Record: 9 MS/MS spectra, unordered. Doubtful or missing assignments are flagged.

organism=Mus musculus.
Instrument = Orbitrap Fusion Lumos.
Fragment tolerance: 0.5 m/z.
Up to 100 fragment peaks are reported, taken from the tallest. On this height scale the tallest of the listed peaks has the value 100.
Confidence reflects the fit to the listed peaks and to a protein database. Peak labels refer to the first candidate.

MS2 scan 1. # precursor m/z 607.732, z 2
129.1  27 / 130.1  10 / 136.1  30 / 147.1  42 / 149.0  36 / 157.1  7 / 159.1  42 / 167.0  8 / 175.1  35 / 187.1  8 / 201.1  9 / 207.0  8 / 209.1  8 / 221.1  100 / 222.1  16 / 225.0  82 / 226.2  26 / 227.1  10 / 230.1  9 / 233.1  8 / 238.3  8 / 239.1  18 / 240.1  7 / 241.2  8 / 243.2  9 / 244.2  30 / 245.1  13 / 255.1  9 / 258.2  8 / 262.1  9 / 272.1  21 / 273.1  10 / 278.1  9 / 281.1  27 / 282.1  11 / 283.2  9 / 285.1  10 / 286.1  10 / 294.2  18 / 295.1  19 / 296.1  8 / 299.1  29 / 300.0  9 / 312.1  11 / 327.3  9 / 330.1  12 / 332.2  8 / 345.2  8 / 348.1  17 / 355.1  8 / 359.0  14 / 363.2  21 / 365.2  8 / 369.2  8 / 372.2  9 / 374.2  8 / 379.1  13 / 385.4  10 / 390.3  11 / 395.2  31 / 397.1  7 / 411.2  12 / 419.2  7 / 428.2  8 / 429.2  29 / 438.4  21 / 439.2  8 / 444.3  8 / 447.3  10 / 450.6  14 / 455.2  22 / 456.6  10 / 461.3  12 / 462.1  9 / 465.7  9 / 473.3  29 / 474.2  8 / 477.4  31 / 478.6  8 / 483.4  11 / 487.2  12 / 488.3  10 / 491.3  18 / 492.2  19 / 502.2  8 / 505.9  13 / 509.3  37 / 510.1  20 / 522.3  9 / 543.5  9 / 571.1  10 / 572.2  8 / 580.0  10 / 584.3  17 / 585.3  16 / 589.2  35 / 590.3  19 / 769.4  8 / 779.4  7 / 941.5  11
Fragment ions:
147.1 → y1+ +K
244.2 → y2+ +P
359.0 → y3+ +D
769.4 → b7+
129.1 → y1-H2O+
363.2 → b3-H2O+
584.3 → b6-H3PO4+
239.1 → a2+
Potential peptides:
- S[+79.9663]VNDEGSSDPK, 0.40
- SVNDEGSS[+79.9663]DPK, 0.25
- SVNDEGS[+79.9663]SDPK, 0.25
These differ only in where the modification sits.
Measured neutral mass: 1213.449 Da

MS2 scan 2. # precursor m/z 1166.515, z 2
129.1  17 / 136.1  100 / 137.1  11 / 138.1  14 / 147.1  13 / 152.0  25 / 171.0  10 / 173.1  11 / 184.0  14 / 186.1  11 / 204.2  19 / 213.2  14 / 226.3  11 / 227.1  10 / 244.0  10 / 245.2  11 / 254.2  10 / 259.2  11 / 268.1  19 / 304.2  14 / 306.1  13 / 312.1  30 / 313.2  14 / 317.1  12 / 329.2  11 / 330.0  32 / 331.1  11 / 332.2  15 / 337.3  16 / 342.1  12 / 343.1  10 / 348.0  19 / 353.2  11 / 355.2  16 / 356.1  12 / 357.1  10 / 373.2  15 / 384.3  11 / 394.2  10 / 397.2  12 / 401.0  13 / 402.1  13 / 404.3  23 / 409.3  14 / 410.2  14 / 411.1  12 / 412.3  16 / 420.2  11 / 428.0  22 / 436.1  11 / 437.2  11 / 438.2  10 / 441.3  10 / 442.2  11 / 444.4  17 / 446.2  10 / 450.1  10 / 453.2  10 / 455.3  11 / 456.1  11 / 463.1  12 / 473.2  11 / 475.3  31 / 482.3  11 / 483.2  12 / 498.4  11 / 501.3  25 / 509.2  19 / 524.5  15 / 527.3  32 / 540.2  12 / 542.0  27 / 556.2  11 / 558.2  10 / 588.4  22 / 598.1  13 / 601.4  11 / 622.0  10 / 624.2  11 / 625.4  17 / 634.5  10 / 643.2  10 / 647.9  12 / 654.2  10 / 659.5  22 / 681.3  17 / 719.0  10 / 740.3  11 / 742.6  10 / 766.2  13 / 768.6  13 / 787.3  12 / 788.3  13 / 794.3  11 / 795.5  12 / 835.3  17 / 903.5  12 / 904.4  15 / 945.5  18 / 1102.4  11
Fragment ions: nothing assigned
Potential peptides: no confident match
Measured neutral mass: 2331.015 Da

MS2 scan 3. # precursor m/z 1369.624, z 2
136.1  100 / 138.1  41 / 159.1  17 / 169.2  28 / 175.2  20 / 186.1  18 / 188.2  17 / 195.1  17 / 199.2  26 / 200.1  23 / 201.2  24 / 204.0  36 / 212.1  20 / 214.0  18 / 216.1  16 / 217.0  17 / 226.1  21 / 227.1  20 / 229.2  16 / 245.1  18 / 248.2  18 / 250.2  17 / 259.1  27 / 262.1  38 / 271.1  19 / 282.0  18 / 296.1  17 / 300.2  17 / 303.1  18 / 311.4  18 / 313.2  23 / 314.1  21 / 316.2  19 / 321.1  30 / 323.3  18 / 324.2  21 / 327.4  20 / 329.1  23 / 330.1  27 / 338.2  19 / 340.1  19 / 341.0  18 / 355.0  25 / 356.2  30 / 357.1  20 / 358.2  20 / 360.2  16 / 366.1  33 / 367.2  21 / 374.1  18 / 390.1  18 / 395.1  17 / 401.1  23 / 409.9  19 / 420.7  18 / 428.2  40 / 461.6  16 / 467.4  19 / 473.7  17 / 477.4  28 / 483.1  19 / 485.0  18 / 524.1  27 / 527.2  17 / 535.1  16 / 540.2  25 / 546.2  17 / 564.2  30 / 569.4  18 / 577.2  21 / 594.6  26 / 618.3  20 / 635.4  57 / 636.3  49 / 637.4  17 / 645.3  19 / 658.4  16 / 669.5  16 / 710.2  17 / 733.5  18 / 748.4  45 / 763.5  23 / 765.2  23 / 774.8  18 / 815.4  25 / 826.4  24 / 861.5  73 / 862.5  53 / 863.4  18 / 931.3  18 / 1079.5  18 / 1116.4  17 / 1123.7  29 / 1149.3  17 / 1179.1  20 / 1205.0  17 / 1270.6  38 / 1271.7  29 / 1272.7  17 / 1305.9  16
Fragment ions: nothing assigned
Potential peptides: unassigned
Measured neutral mass: 2737.233 Da

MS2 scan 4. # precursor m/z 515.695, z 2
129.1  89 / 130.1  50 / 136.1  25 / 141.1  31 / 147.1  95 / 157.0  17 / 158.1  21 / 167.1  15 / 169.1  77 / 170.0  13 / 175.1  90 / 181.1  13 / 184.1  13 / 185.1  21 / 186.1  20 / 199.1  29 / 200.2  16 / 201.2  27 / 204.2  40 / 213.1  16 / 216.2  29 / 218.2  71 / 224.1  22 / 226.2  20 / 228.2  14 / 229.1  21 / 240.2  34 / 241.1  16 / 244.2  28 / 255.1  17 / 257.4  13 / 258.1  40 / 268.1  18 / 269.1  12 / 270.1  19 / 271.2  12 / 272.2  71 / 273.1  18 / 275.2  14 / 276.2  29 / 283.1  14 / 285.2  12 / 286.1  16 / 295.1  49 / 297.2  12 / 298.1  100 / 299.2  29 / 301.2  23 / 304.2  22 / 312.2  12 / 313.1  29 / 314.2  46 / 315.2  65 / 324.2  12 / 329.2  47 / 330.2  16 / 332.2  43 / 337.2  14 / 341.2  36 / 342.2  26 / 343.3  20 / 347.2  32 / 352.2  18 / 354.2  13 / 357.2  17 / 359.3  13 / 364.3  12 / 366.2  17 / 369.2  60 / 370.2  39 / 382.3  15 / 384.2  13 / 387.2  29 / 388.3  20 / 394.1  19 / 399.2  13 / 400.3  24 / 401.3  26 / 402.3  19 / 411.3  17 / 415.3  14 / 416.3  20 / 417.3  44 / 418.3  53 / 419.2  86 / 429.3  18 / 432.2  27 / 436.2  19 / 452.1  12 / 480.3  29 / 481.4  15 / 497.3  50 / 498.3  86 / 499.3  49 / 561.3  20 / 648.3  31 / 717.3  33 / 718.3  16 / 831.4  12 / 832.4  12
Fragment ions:
175.1 → y1+ +R
304.2 → y2+ +E
432.2 → y3+ +Q
561.3 → y4+ +E
648.3 → y5+ +S
216.2 → b2+ +TN
717.3 → y6-H3PO4+
831.4 → y7-H3PO4+
199.1 → b2-NH3+
285.2 → b3-H3PO4+
366.2 → b3-NH3+
452.1 → b4-H2O+
718.3 → y6-H3PO4+ isotope
Potential peptides:
- TNS[+79.9663]SEQER, 0.90
Matched intensity: 12% | Bond coverage: 6 of 7 | Measured neutral mass: 1029.375 Da

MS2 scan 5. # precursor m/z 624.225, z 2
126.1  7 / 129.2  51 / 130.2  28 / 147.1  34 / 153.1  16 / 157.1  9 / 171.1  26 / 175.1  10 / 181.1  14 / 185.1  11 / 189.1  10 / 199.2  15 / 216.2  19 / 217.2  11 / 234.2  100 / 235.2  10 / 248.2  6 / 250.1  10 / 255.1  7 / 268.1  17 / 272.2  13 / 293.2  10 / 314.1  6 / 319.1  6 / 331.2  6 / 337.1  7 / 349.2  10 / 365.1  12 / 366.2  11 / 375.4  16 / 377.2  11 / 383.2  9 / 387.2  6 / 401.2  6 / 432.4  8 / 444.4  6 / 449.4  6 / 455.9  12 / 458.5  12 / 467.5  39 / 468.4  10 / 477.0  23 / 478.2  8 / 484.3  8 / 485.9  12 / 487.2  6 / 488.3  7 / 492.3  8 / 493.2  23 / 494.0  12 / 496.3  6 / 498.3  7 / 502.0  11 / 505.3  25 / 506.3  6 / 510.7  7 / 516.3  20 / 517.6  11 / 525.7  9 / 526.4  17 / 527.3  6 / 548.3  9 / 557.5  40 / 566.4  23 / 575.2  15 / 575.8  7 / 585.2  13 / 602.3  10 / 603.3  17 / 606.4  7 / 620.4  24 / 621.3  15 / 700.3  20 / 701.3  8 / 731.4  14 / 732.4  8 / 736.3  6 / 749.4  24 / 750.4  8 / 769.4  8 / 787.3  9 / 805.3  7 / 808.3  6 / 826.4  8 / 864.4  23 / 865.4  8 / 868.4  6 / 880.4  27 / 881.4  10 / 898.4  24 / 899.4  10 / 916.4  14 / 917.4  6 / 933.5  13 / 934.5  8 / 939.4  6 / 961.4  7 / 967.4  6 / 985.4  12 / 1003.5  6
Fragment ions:
147.1 → y1+ +K
234.2 → y2+ +S
349.2 → y3+ +D
505.3 → y4+ +R
620.4 → y5+ +D
749.4 → y6+ +E
375.4 → y6++
864.4 → y7+ +D
516.3 → y8++ +S[+79.9663]
129.2 → y1-H2O+
216.2 → y2-H2O+
331.2 → y3-H2O+
487.2 → y4-H2O+
488.3 → y4-NH3+
602.3 → y5-H2O+
603.3 → y5-NH3+
731.4 → y6-H2O+
933.5 → y8-H3PO4+
467.5 → y8-H3PO4++
510.7 → y9-H3PO4++
199.2 → b2-H2O+
401.2 → b4-H3PO4+
916.4 → b8-H3PO4+
1003.5 → b9-H3PO4+
189.1 → a2+
506.3 → y4+ isotope
750.4 → y6+ isotope
865.4 → y7+ isotope
917.4 → b8-H3PO4+ isotope
934.5 → y8-H3PO4+ isotope
Potential peptides:
- ESS[+79.9663]DEDRDSK, 0.90
- ES[+79.9663]SDEDRDSK, 0.05
These differ only in where the modification sits.
Matched intensity: 41% | Bond coverage: 8 of 9 | Measured neutral mass: 1246.435 Da

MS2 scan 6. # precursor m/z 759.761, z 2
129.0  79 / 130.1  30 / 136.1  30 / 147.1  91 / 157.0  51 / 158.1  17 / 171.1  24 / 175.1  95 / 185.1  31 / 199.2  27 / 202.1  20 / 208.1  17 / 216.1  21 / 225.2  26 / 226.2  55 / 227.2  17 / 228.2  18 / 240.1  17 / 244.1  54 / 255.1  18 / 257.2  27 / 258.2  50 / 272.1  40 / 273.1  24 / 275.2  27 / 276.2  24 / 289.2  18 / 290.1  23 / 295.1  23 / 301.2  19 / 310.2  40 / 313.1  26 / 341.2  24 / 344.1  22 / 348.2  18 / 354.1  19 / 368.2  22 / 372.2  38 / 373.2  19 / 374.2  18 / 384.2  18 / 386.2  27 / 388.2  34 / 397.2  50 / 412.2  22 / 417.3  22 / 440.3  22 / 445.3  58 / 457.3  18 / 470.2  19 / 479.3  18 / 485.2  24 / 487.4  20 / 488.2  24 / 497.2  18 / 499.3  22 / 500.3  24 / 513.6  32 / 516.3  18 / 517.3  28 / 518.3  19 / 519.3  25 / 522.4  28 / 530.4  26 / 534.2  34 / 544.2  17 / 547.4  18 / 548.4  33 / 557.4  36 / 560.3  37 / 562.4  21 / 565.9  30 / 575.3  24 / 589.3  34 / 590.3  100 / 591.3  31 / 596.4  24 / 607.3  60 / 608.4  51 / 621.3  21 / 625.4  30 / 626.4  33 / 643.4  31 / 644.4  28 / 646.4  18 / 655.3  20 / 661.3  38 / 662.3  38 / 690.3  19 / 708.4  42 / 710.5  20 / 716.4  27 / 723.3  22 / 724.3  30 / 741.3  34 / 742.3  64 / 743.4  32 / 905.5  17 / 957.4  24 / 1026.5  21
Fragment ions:
310.2 → y2+ +YK
397.2 → y3+ +S
534.2 → y4+ +H
621.3 → y5+ +S
708.4 → y6+ +S
589.3 → y10++
716.4 → y12++ +SS[+79.9663]
175.1 → b2+ +SS
516.3 → y4-H2O+
517.3 → y4-NH3+
690.3 → y6-H2O+
905.5 → y8-H2O+
157.0 → b2-H2O+
244.1 → b3-H3PO4+
147.1 → y1+ or a2+
136.1 → imm(Y)
Potential peptides:
- SSS[+79.9663]S[+79.9663]SSQSSHSYK, 0.25
- SSS[+79.9663]SS[+79.9663]SQSSHSYK, 0.15
- SSS[+79.9663]SSS[+79.9663]QSSHSYK, 0.15
- SSSS[+79.9663]S[+79.9663]SQSSHSYK, 0.05
These differ only in where the modification sits.
Measured neutral mass: 1517.507 Da

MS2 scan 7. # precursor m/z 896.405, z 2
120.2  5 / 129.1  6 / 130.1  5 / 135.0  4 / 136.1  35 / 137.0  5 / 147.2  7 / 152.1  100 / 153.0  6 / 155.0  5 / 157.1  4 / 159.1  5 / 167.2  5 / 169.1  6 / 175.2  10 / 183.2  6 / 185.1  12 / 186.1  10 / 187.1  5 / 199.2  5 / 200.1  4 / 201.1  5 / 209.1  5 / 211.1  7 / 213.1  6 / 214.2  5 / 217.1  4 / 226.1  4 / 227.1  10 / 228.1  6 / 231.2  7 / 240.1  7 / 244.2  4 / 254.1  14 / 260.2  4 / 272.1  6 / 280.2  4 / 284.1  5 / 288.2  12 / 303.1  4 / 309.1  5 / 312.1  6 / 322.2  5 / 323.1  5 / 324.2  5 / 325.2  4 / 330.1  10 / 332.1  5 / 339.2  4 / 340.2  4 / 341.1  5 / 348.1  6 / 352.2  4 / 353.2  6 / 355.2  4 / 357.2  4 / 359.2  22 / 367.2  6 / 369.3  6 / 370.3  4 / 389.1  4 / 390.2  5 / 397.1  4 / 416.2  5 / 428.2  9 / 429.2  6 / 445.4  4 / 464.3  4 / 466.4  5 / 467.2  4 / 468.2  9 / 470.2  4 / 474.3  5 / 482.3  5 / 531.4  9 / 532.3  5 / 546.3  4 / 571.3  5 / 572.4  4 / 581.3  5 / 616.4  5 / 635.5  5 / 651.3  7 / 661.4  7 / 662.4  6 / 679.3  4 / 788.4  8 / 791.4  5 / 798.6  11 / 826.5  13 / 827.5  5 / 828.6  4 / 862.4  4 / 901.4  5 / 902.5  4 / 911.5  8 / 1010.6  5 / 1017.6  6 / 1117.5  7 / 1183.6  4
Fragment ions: nothing assigned
Potential peptides: not identified
Measured neutral mass: 1790.795 Da

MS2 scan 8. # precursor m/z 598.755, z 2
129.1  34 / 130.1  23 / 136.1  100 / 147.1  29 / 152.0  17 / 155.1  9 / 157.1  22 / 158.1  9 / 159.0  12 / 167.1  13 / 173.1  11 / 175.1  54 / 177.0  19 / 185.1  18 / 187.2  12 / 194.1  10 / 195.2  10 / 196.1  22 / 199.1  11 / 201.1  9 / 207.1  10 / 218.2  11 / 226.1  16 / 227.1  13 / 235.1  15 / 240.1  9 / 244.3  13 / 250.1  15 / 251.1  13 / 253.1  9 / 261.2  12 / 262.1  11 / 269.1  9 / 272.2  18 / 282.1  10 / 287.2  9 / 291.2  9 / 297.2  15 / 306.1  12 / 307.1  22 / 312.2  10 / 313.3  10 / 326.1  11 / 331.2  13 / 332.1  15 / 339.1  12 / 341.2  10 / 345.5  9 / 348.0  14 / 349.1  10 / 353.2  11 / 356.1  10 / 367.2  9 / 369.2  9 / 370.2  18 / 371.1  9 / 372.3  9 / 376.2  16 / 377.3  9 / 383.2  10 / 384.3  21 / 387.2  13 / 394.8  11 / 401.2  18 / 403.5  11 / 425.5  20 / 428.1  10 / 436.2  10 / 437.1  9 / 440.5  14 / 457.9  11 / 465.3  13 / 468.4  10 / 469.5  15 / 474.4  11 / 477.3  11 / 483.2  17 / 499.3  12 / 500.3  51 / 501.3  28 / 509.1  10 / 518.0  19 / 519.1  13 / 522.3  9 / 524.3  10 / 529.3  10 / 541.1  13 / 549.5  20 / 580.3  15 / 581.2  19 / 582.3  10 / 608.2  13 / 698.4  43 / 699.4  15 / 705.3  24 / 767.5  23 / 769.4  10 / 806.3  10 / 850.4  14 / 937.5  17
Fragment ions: nothing assigned
Potential peptides: no peptide assigned
Measured neutral mass: 1195.495 Da

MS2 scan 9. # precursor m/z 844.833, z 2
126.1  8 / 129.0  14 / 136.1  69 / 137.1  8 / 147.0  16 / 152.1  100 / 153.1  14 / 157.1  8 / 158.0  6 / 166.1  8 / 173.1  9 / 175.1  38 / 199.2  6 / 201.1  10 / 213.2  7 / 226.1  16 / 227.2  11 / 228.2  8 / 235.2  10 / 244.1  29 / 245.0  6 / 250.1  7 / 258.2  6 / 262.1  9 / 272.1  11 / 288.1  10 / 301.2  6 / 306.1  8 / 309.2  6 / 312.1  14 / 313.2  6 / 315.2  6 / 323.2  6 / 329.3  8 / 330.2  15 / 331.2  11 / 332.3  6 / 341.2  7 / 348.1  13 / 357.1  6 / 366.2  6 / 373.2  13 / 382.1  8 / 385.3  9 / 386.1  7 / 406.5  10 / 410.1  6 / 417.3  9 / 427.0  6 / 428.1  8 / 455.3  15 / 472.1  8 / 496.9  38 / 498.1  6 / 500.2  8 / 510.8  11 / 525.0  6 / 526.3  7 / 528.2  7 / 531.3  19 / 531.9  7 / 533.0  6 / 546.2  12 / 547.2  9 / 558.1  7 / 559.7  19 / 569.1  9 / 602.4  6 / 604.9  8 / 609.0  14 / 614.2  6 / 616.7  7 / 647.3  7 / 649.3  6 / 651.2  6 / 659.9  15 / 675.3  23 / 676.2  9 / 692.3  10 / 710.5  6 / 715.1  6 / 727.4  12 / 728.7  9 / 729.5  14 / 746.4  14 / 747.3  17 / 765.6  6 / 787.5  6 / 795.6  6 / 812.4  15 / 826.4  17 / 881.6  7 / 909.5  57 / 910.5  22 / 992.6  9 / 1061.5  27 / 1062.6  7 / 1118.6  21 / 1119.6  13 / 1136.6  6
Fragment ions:
417.3 → y3+ +LER
546.2 → y4+ +E
675.3 → y5+ +E
812.4 → y6+ +H
909.5 → y7+ +P
455.3 → y7++
262.1 → b3+ +SSS
528.2 → y4-H2O+
496.9 → y8-H3PO4++
609.0 → y10-H3PO4++
244.1 → b3-H2O+
357.1 → b4-H2O+
147.0 → a2+
157.1 → b2-H2O+ or y1-H2O+
175.1 → y1+ or b2+
676.2 → y5+ isotope
910.5 → y7+ isotope
Potential peptides:
- SSSLGS[+79.9663]T[+79.9663]PHEELER, 0.70
- SS[+79.9663]SLGST[+79.9663]PHEELER, 0.10
- S[+79.9663]SSLGST[+79.9663]PHEELER, 0.10
These differ only in where the modification sits.
Measured neutral mass: 1687.651 Da